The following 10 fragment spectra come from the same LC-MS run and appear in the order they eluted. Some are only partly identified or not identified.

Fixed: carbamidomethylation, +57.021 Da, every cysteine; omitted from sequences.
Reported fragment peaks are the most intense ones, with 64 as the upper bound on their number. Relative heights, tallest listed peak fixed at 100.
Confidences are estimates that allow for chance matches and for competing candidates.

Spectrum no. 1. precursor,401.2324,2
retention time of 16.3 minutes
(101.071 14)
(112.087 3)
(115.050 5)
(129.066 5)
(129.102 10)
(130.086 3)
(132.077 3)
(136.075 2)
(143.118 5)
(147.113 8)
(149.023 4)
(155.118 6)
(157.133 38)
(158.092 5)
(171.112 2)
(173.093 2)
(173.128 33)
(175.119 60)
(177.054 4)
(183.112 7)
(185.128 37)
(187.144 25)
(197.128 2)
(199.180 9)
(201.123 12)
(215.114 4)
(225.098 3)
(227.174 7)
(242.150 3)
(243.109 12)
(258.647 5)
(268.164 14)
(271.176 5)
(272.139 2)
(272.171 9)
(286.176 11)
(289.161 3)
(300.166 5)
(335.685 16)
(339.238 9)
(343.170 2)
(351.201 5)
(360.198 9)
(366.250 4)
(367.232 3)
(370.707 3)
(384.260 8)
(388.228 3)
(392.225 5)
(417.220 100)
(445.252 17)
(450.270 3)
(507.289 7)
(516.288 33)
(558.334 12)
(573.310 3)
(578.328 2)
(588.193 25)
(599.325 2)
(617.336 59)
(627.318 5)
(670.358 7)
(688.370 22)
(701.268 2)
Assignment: LATVGGGAR
ID confidence: 0.95
Alternatives: n/a
Modifications: none
Theoretical neutral mass: 800.4505 Da
Precursor mass error: -0.3 ppm
Intensity explained: 70%
Explained peaks:
(101.071 14) <internal-GA-CO>
(112.087 3) <R-NH3 immonium>
(115.050 5) <internal-GG>
(129.066 5) <internal-GA>
(129.102 10) <unassigned>
(130.086 3) <unassigned>
(132.077 3) <unassigned>
(136.075 2) <unassigned>
(143.118 5) <unassigned>
(147.113 8) <unassigned>
(149.023 4) <unassigned>
(155.118 6) <unassigned>
(157.133 38) <a2>
(158.092 5) <y1-NH3>
(171.112 2) <unassigned>
(173.093 2) <internal-AT>
(173.128 33) <internal-TV-CO>
(175.119 60) <y1>
(177.054 4) <unassigned>
(183.112 7) <internal-TV-H2O>
(185.128 37) <b2>
(187.144 25) <unassigned>
(197.128 2) <unassigned>
(199.180 9) <unassigned>
(201.123 12) <internal-TV>
(215.114 4) <unassigned>
(225.098 3) <unassigned>
(227.174 7) <unassigned>
(242.150 3) <unassigned>
(243.109 12) <internal-GGGA>
(258.647 5) <y6^2>
(268.164 14) <b3-H2O>
(271.176 5) <unassigned>
(272.139 2) <unassigned>
(272.171 9) <unassigned>
(286.176 11) <b3>
(289.161 3) <unassigned>
(300.166 5) <y7-H2O^2>
(335.685 16) <y8-H2O^2>
(339.238 9) <unassigned>
(343.170 2) <y4-NH3>
(351.201 5) <unassigned>
(360.198 9) <y4>
(366.250 4) <unassigned>
(367.232 3) <b4-H2O>
(370.707 3) <unassigned>
(384.260 8) <unassigned>
(388.228 3) <unassigned>
(392.225 5) <precursor-H2O^2>
(417.220 100) <y5>
(445.252 17) <unassigned>
(450.270 3) <unassigned>
(507.289 7) <unassigned>
(516.288 33) <y6>
(558.334 12) <unassigned>
(573.310 3) <unassigned>
(578.328 2) <unassigned>
(588.193 25) <unassigned>
(599.325 2) <y7-H2O>
(617.336 59) <y7>
(627.318 5) <unassigned>
(670.358 7) <y8-H2O>
(688.370 22) <y8>
(701.268 2) <unassigned>

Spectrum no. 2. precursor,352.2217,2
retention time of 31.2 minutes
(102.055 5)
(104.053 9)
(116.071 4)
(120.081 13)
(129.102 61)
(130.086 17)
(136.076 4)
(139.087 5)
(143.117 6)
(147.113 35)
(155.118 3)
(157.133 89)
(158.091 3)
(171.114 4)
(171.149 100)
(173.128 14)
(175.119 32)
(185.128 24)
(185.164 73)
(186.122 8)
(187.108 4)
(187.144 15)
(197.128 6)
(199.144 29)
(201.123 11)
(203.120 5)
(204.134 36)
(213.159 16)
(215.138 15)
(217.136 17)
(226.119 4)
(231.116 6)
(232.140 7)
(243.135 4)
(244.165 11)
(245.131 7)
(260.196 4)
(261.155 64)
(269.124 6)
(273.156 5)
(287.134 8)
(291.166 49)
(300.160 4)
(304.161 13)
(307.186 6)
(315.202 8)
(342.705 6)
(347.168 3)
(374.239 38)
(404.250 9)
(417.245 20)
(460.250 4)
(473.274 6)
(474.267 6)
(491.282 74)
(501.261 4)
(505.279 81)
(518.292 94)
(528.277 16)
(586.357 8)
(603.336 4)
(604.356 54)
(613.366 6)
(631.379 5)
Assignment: VLSLSGK
ID confidence: 0.98
Alternatives: n/a
Modifications: none
Theoretical neutral mass: 702.4276 Da
Precursor mass error: +1.8 ppm
Intensity explained: 31%
Explained peaks:
(102.055 5) <unassigned>
(104.053 9) <unassigned>
(116.071 4) <unassigned>
(120.081 13) <unassigned>
(129.102 61) <y1-H2O>
(130.086 17) <y1-NH3>
(136.076 4) <unassigned>
(139.087 5) <unassigned>
(143.117 6) <unassigned>
(147.113 35) <y1>
(155.118 3) <unassigned>
(157.133 89) <unassigned>
(158.091 3) <unassigned>
(171.114 4) <unassigned>
(171.149 100) <unassigned>
(173.128 14) <unassigned>
(175.119 32) <unassigned>
(185.128 24) <unassigned>
(185.164 73) <a2>
(186.122 8) <y2-H2O>
(187.108 4) <y2-NH3>
(187.144 15) <unassigned>
(197.128 6) <unassigned>
(199.144 29) <unassigned>
(201.123 11) <unassigned>
(203.120 5) <unassigned>
(204.134 36) <y2>
(213.159 16) <b2>
(215.138 15) <unassigned>
(217.136 17) <unassigned>
(226.119 4) <unassigned>
(231.116 6) <unassigned>
(232.140 7) <unassigned>
(243.135 4) <unassigned>
(244.165 11) <unassigned>
(245.131 7) <unassigned>
(260.196 4) <unassigned>
(261.155 64) <unassigned>
(269.124 6) <unassigned>
(273.156 5) <y3-H2O>
(287.134 8) <unassigned>
(291.166 49) <y3>
(300.160 4) <unassigned>
(304.161 13) <unassigned>
(307.186 6) <unassigned>
(315.202 8) <unassigned>
(342.705 6) <unassigned>
(347.168 3) <unassigned>
(374.239 38) <unassigned>
(404.250 9) <y4>
(417.245 20) <unassigned>
(460.250 4) <unassigned>
(473.274 6) <y5-H2O>
(474.267 6) <unassigned>
(491.282 74) <y5>
(501.261 4) <unassigned>
(505.279 81) <unassigned>
(518.292 94) <unassigned>
(528.277 16) <unassigned>
(586.357 8) <y6-H2O>
(603.336 4) <unassigned>
(604.356 54) <unassigned>
(613.366 6) <unassigned>
(631.379 5) <unassigned>

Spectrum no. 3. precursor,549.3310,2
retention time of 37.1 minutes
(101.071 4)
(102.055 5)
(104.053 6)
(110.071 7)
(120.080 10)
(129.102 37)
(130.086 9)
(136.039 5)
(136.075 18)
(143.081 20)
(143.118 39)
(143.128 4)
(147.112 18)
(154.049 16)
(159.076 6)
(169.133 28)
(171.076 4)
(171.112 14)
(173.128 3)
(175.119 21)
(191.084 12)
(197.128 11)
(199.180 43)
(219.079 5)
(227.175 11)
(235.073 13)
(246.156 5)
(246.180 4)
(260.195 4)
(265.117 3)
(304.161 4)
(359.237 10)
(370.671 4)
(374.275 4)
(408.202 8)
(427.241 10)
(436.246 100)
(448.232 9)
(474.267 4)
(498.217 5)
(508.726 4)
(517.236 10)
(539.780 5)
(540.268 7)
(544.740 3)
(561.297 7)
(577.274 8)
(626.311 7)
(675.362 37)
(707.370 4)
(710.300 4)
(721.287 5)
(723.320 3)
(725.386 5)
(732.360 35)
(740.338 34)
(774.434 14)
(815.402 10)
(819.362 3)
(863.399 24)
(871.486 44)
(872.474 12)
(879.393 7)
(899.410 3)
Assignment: LIPVGEDKVK
ID confidence: 0.90
Alternatives: n/a
Modifications: none
Theoretical neutral mass: 1096.6492 Da
Precursor mass error: -1.6 ppm
Intensity explained: 41%
Source protein: Bet v I/Major latex protein domain-containing protein (AXG93_93s1360, A0A176WS92)
Species: Marchantia polymorpha
Explained peaks:
(101.071 4) <unassigned>
(102.055 5) <E immonium>
(104.053 6) <unassigned>
(110.071 7) <unassigned>
(120.080 10) <unassigned>
(129.102 37) <y1-H2O>
(130.086 9) <y1-NH3>
(136.039 5) <unassigned>
(136.075 18) <unassigned>
(143.081 20) <unassigned>
(143.118 39) <unassigned>
(143.128 4) <unassigned>
(147.112 18) <y1>
(154.049 16) <unassigned>
(159.076 6) <unassigned>
(169.133 28) <unassigned>
(171.076 4) <unassigned>
(171.112 14) <unassigned>
(173.128 3) <unassigned>
(175.119 21) <unassigned>
(191.084 12) <unassigned>
(197.128 11) <unassigned>
(199.180 43) <a2>
(219.079 5) <unassigned>
(227.175 11) <b2>
(235.073 13) <unassigned>
(246.156 5) <unassigned>
(246.180 4) <y2>
(260.195 4) <unassigned>
(265.117 3) <unassigned>
(304.161 4) <unassigned>
(359.237 10) <unassigned>
(370.671 4) <unassigned>
(374.275 4) <y3>
(408.202 8) <unassigned>
(427.241 10) <y8-H2O^2>
(436.246 100) <y8^2>
(448.232 9) <unassigned>
(474.267 4) <unassigned>
(498.217 5) <internal-PVGED>
(508.726 4) <unassigned>
(517.236 10) <unassigned>
(539.780 5) <unassigned>
(540.268 7) <unassigned>
(544.740 3) <unassigned>
(561.297 7) <unassigned>
(577.274 8) <unassigned>
(626.311 7) <internal-PVGEDK>
(675.362 37) <y6>
(707.370 4) <unassigned>
(710.300 4) <unassigned>
(721.287 5) <unassigned>
(723.320 3) <unassigned>
(725.386 5) <unassigned>
(732.360 35) <unassigned>
(740.338 34) <unassigned>
(774.434 14) <y7>
(815.402 10) <unassigned>
(819.362 3) <unassigned>
(863.399 24) <unassigned>
(871.486 44) <y8>
(872.474 12) <unassigned>
(879.393 7) <unassigned>
(899.410 3) <unassigned>
Apparently also in the isolation window: SM(+15.99)MGNSDLAR [z=2] - 175.12 [y1], 235.07 [b2], 246.16 [y2], 359.24 [y3], 474.27 [y4], 561.30 [y5], 732.36 [y7], 863.40 [y8]

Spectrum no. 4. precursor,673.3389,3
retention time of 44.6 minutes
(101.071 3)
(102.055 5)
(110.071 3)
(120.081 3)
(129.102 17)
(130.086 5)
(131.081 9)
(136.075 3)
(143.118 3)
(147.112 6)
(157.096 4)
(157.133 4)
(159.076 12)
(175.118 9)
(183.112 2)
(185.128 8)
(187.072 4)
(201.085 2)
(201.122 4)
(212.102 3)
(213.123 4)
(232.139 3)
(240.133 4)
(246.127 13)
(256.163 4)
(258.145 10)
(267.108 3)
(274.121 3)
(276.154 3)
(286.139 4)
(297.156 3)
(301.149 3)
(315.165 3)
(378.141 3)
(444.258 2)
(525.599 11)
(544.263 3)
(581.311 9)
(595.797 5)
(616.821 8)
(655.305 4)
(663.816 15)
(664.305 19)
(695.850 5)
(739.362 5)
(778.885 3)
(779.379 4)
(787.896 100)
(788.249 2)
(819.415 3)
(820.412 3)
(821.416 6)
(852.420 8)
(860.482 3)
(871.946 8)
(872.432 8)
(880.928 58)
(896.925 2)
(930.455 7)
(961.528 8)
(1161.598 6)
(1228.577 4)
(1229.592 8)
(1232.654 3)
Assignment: SAVGEPSSISSAESANVNRR
ID confidence: 0.90
Alternatives: n/a
Modifications: none
Theoretical neutral mass: 2016.9825 Da
Precursor mass error: +6.1 ppm
Intensity explained: 57%
Source protein: C2H2-type domain-containing protein (AXG93_2294s1380, A0A176WEI8)
Species: Marchantia polymorpha
Explained peaks:
(101.071 3) <unassigned>
(102.055 5) <E immonium>
(110.071 3) <unassigned>
(120.081 3) <unassigned>
(129.102 17) <internal-VG-CO>
(130.086 5) <unassigned>
(131.081 9) <a2>
(136.075 3) <unassigned>
(143.118 3) <unassigned>
(147.112 6) <unassigned>
(157.096 4) <internal-VG>
(157.133 4) <unassigned>
(159.076 12) <b2>
(175.118 9) <y1>
(183.112 2) <internal-SI-H2O>
(185.128 8) <unassigned>
(187.072 4) <internal-GE>
(201.085 2) <internal-AE>
(201.122 4) <internal-SI>
(212.102 3) <unassigned>
(213.123 4) <unassigned>
(232.139 3) <unassigned>
(240.133 4) <b3-H2O>
(246.127 13) <unassigned>
(256.163 4) <unassigned>
(258.145 10) <b3>
(267.108 3) <unassigned>
(274.121 3) <unassigned>
(276.154 3) <unassigned>
(286.139 4) <internal-VGE>
(297.156 3) <b4-H2O>
(301.149 3) <unassigned>
(315.165 3) <b4>
(378.141 3) <unassigned>
(444.258 2) <unassigned>
(525.599 11) <unassigned>
(544.263 3) <unassigned>
(581.311 9) <unassigned>
(595.797 5) <y11^2>
(616.821 8) <unassigned>
(655.305 4) <unassigned>
(663.816 15) <unassigned>
(664.305 19) <unassigned>
(695.850 5) <y13^2>
(739.362 5) <y14^2>
(778.885 3) <y15-H2O^2>
(779.379 4) <y15-NH3^2>
(787.896 100) <y15^2>
(788.249 2) <unassigned>
(819.415 3) <unassigned>
(820.412 3) <unassigned>
(821.416 6) <unassigned>
(852.420 8) <y16^2>
(860.482 3) <unassigned>
(871.946 8) <unassigned>
(872.432 8) <unassigned>
(880.928 58) <y17^2>
(896.925 2) <unassigned>
(930.455 7) <y18^2>
(961.528 8) <unassigned>
(1161.598 6) <unassigned>
(1228.577 4) <unassigned>
(1229.592 8) <unassigned>
(1232.654 3) <unassigned>

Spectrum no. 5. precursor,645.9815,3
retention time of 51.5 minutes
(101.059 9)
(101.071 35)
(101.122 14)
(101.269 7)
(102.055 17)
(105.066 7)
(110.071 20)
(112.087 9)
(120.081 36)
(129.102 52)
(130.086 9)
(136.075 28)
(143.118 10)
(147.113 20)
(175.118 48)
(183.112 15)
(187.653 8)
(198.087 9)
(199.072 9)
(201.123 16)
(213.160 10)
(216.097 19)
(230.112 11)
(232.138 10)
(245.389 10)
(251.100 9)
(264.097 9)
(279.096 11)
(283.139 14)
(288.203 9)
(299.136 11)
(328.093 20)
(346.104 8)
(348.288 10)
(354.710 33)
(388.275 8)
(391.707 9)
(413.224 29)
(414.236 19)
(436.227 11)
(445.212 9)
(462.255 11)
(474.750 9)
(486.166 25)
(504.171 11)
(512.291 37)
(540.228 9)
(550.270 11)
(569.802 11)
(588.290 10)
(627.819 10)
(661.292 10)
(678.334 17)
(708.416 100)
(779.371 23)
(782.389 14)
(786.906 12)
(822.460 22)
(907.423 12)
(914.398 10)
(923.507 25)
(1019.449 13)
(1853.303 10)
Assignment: ESM(+15.99)GTYLSQTNPVVTHR
ID confidence: 0.98
Alternatives: n/a
Modifications: oxidation on M3
Theoretical neutral mass: 1934.9156 Da
Precursor mass error: +3.6 ppm
Intensity explained: 43%
Explained peaks:
(101.059 9) <unassigned>
(101.071 35) <Q immonium>
(101.122 14) <unassigned>
(101.269 7) <unassigned>
(102.055 17) <a1>
(105.066 7) <unassigned>
(110.071 20) <H immonium>
(112.087 9) <R-NH3 immonium>
(120.081 36) <unassigned>
(129.102 52) <unassigned>
(130.086 9) <unassigned>
(136.075 28) <Y immonium>
(143.118 10) <unassigned>
(147.113 20) <unassigned>
(175.118 48) <y1>
(183.112 15) <unassigned>
(187.653 8) <unassigned>
(198.087 9) <unassigned>
(199.072 9) <b2-H2O>
(201.123 16) <unassigned>
(213.160 10) <unassigned>
(216.097 19) <unassigned>
(230.112 11) <unassigned>
(232.138 10) <unassigned>
(245.389 10) <unassigned>
(251.100 9) <unassigned>
(264.097 9) <unassigned>
(279.096 11) <unassigned>
(283.139 14) <unassigned>
(288.203 9) <unassigned>
(299.136 11) <unassigned>
(328.093 20) <unassigned>
(346.104 8) <b3-H2O>
(348.288 10) <unassigned>
(354.710 33) <y6^2>
(388.275 8) <unassigned>
(391.707 9) <unassigned>
(413.224 29) <y3>
(414.236 19) <unassigned>
(436.227 11) <unassigned>
(445.212 9) <unassigned>
(462.255 11) <y8^2>
(474.750 9) <unassigned>
(486.166 25) <unassigned>
(504.171 11) <b5-H2O>
(512.291 37) <y4>
(540.228 9) <unassigned>
(550.270 11) <unassigned>
(569.802 11) <y10^2>
(588.290 10) <unassigned>
(627.819 10) <unassigned>
(661.292 10) <unassigned>
(678.334 17) <unassigned>
(708.416 100) <y6>
(779.371 23) <unassigned>
(782.389 14) <unassigned>
(786.906 12) <y14^2>
(822.460 22) <y7>
(907.423 12) <unassigned>
(914.398 10) <unassigned>
(923.507 25) <y8>
(1019.449 13) <unassigned>
(1853.303 10) <unassigned>

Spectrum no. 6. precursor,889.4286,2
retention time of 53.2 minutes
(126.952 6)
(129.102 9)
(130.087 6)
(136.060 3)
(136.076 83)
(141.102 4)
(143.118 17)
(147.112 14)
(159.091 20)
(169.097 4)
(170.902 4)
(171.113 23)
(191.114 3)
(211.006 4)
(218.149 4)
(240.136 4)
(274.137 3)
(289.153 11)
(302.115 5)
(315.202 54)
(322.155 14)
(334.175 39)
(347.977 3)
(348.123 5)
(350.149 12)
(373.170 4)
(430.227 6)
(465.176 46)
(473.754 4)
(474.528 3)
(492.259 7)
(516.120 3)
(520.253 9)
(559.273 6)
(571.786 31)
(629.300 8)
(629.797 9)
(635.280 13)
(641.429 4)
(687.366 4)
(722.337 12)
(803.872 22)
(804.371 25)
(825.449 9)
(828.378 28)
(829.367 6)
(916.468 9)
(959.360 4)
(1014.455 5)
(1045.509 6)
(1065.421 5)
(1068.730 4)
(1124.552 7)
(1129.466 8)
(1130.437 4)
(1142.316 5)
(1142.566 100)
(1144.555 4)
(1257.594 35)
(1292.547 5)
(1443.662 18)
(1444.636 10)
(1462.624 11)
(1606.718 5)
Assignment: unidentified

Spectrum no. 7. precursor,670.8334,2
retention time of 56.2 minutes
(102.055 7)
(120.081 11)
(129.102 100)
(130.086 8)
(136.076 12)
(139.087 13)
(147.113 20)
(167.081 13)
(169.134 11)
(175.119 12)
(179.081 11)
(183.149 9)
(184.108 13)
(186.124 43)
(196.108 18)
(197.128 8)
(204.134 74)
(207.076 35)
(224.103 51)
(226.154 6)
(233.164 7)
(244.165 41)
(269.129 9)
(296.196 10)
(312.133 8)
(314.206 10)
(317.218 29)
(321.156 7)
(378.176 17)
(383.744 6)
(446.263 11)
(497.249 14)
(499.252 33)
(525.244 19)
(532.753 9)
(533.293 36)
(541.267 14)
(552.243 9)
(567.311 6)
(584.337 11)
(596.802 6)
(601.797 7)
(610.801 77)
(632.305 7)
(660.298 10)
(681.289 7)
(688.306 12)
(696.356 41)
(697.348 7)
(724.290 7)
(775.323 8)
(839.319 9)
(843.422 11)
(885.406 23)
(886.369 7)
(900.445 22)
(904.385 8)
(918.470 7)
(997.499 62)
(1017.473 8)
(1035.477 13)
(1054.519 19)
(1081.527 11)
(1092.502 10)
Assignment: unassigned

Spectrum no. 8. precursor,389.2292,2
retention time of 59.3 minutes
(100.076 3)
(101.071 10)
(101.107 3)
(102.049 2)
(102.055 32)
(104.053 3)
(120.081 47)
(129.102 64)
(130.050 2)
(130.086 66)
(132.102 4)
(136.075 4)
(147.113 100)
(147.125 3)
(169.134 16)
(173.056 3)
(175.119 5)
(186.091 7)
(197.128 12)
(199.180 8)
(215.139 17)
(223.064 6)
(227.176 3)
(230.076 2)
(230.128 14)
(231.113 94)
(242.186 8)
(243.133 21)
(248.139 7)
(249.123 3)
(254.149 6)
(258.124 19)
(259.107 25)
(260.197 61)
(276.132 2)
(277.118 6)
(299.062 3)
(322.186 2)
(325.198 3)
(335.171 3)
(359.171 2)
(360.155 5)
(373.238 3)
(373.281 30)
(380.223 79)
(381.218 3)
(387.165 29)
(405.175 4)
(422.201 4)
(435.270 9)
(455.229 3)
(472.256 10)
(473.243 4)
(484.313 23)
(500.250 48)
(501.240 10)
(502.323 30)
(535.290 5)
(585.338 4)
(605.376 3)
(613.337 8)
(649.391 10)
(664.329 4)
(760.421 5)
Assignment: TAMTILK
ID confidence: 0.75
Alternatives: another sequence or form, 0.25
Explained peaks:
(100.076 3) <unassigned>
(101.071 10) <unassigned>
(101.107 3) <K immonium>
(102.049 2) <unassigned>
(102.055 32) <unassigned>
(104.053 3) <M immonium>
(120.081 47) <unassigned>
(129.102 64) <y1-H2O>
(130.050 2) <unassigned>
(130.086 66) <y1-NH3>
(132.102 4) <unassigned>
(136.075 4) <unassigned>
(147.113 100) <y1>
(147.125 3) <unassigned>
(169.134 16) <unassigned>
(173.056 3) <unassigned>
(175.119 5) <unassigned>
(186.091 7) <unassigned>
(197.128 12) <internal-TI-H2O>
(199.180 8) <internal-IL-CO>
(215.139 17) <internal-TI>
(223.064 6) <unassigned>
(227.176 3) <internal-IL>
(230.076 2) <unassigned>
(230.128 14) <unassigned>
(231.113 94) <unassigned>
(242.186 8) <y2-H2O>
(243.133 21) <unassigned>
(248.139 7) <unassigned>
(249.123 3) <unassigned>
(254.149 6) <unassigned>
(258.124 19) <unassigned>
(259.107 25) <unassigned>
(260.197 61) <y2>
(276.132 2) <unassigned>
(277.118 6) <unassigned>
(299.062 3) <unassigned>
(322.186 2) <unassigned>
(325.198 3) <unassigned>
(335.171 3) <unassigned>
(359.171 2) <unassigned>
(360.155 5) <unassigned>
(373.238 3) <unassigned>
(373.281 30) <y3>
(380.223 79) <precursor-H2O^2>
(381.218 3) <unassigned>
(387.165 29) <b4-H2O>
(405.175 4) <unassigned>
(422.201 4) <unassigned>
(435.270 9) <unassigned>
(455.229 3) <unassigned>
(472.256 10) <unassigned>
(473.243 4) <unassigned>
(484.313 23) <unassigned>
(500.250 48) <b5-H2O>
(501.240 10) <unassigned>
(502.323 30) <unassigned>
(535.290 5) <unassigned>
(585.338 4) <unassigned>
(605.376 3) <unassigned>
(613.337 8) <b6-H2O>
(649.391 10) <unassigned>
(664.329 4) <unassigned>
(760.421 5) <unassigned>

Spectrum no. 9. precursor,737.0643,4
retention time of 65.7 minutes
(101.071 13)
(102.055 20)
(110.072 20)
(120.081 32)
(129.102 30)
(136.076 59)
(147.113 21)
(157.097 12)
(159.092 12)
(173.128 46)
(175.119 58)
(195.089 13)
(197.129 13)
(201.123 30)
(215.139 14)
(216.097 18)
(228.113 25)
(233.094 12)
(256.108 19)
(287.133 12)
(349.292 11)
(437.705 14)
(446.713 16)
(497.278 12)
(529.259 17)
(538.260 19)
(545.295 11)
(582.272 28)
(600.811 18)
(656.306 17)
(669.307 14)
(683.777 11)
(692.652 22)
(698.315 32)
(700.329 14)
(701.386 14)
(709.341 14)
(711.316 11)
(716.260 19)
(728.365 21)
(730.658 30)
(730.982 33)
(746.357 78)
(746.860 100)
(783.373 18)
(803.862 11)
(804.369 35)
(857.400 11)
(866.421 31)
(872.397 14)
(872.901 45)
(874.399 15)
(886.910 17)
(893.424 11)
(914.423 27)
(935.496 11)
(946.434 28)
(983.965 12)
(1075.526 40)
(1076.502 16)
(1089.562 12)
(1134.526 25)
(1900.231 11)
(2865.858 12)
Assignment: unidentified

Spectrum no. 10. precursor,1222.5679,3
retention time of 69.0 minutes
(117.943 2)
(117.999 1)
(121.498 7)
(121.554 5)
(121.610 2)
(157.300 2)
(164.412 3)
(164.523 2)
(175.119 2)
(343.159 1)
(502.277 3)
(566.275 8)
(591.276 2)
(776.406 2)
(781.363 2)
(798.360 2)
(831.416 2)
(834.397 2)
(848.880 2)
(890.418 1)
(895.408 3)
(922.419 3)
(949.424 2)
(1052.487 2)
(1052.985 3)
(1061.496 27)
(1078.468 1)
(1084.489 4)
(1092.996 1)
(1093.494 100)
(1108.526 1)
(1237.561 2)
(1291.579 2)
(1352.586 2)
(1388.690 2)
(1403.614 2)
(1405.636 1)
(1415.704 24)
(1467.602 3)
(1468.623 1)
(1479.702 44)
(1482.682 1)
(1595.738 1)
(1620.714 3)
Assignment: no peptide assigned

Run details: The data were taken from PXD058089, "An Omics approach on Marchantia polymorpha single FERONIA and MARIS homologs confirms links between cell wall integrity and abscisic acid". Sample origin: Marchantia polymorpha. Recorded for this sample: run type: fraction series; material: thallus with rhizoids; pooled conditions: Tak-1, Tak-2, Mpfer-1, Mpmri-1; extract: strong cation exchange fractionation; fraction: SCX fraction 7. The digest was prepared with trypsin. Fragmentation was carried out by HCD, with Q Exactive Plus as the instrument.